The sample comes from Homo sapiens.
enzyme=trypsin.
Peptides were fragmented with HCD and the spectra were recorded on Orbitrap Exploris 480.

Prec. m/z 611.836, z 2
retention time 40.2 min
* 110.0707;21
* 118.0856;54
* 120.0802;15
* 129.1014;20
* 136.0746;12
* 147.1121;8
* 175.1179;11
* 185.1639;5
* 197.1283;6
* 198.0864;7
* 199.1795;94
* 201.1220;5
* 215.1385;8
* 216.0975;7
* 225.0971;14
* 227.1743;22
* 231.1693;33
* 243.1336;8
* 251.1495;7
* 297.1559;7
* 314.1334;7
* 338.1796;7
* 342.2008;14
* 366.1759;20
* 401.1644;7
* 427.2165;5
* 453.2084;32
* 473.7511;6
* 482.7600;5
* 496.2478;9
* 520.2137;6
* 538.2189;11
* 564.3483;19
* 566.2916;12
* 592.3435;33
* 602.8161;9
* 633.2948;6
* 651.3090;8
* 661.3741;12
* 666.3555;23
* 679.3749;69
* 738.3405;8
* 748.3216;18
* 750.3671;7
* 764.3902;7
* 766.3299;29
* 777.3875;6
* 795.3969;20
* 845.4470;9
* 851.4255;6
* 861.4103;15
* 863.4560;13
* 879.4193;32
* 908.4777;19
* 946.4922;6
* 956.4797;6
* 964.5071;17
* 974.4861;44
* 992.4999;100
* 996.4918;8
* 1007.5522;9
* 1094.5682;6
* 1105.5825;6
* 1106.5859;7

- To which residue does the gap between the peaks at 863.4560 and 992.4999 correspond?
  The match is glutamate (E): gap 129.0439, residue mass 129.0426.

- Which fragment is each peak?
  imm H 110.0707 | y1 118.0856 | a2 199.1795 | internal EI-CO 215.1385 | internal HS 225.0971 | b2 227.1743 | y2 231.1693 | internal EI 243.1336 | internal LH 251.1495 | internal PSE 314.1334 | internal LHS 338.1796 | b3 342.2008 | internal DLH 366.1759 | internal SPSE 401.1644 | internal PSEI 427.2165 | internal DLHS 453.2084 | a5 564.3483 | b5 592.3435 | b6 679.3749 | y7-H2O 750.3671 | b8-H2O 845.4470 | b8 863.4560 | a9 964.5071 | b9-H2O 974.4861 | b9 992.4999 | y9 996.4918 | b10 1105.5825 | b10 isotope 1106.5859

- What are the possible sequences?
  1. LIDLHSPSEIV	0.99

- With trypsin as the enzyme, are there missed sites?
  No missed cleavages.

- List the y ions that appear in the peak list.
  y1, y2 and y9.